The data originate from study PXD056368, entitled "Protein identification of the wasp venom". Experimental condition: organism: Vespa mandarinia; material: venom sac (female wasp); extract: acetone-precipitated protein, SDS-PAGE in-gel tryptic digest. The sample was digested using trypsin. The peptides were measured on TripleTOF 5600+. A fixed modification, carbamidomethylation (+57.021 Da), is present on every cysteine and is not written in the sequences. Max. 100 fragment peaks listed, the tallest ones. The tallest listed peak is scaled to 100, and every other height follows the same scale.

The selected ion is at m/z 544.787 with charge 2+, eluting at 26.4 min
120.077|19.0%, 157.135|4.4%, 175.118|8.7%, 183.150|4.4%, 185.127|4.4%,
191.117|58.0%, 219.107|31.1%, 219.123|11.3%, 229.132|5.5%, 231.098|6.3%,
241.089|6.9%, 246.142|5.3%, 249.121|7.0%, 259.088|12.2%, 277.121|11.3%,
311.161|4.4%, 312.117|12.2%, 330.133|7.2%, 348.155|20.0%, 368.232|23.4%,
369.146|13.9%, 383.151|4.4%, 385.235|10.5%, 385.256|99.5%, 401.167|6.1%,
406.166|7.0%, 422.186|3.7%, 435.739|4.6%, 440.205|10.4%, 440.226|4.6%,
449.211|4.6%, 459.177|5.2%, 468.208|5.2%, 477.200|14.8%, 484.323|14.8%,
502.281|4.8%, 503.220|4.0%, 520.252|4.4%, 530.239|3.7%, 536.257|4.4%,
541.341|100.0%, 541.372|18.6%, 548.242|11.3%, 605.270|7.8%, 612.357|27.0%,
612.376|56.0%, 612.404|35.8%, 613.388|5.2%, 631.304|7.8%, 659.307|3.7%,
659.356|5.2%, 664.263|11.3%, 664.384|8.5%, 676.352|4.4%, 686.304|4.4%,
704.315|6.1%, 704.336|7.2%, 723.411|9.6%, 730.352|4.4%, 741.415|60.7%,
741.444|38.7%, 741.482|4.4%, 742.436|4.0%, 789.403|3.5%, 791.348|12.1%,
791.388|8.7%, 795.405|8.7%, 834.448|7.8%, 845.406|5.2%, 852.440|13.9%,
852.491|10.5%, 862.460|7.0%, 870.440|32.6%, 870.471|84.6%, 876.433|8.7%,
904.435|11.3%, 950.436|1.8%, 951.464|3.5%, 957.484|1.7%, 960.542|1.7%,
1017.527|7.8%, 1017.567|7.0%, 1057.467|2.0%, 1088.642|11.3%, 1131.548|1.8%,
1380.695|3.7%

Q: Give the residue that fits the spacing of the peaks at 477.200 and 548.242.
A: The two peaks differ by 71.042; this matches alanine (A), residue mass 71.037.

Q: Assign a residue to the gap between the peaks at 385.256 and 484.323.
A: The match is valine (V): gap 99.067, residue mass 99.068.

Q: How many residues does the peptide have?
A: Residue count: 10.

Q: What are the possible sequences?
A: AFEEAGVPIR
Certainty: near certain, 99%

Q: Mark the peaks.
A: {"y1": 175.118, "a2": 191.117, "b3": 348.155, "y3-NH3": 368.232, "y3": 385.256, "y8(2+)": 435.739, "b4": 477.200, "y4": 484.323, "y5": 541.341, "b5": 548.242, "y6": 612.376, "b7-H2O": 686.304, "b7": 704.315, "y7-H2O": 723.411, "y7": 741.415, "y8": 870.471, "y9": 1017.527}

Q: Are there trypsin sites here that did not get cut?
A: There are none.